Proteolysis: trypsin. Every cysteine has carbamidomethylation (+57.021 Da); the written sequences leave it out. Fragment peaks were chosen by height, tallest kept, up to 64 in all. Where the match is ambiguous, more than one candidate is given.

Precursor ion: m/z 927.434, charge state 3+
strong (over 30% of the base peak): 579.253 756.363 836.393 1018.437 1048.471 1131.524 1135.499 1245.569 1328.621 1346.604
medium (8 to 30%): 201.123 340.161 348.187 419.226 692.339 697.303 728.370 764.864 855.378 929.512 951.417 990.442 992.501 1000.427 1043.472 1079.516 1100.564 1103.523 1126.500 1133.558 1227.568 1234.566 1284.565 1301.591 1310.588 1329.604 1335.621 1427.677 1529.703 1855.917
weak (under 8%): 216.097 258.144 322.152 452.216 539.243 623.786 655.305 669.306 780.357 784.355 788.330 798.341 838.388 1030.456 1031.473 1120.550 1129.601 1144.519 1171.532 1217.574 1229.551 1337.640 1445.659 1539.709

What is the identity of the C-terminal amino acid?
Lysine (K).

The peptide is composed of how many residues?
27 residues long.

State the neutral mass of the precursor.
Mass (neutral) 2779.280 Da, computed as (m/z − 1.00728) × 3.

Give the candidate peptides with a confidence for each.
TTHYGHTGYLNTVTVSPDGSLCASGGK, probability 0.99

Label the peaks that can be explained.
201.123,TV internal
216.097,NT internal
258.144,GSL internal
322.152,b3-H2O
340.161,b3
348.187,y4
419.226,y5
579.253,y6
669.306,a6
692.339,y7
697.303,b6
764.864,b14-H2O²⁺
798.341,b7
836.393,y9
855.378,b8
951.417,y10
990.442,a9
1000.427,b9-H2O
1018.437,b9
1030.456,y11-H2O
1048.471,y11
1103.523,a10
1131.524,b10
1135.499,y12
1217.574,a11
1227.568,b11-H2O
1234.566,y13
1245.569,b11
1328.621,b12-H2O
1329.604,b12-NH3
1335.621,y14
1346.604,b12
1427.677,b13-H2O
1445.659,b13
1529.703,b14-NH3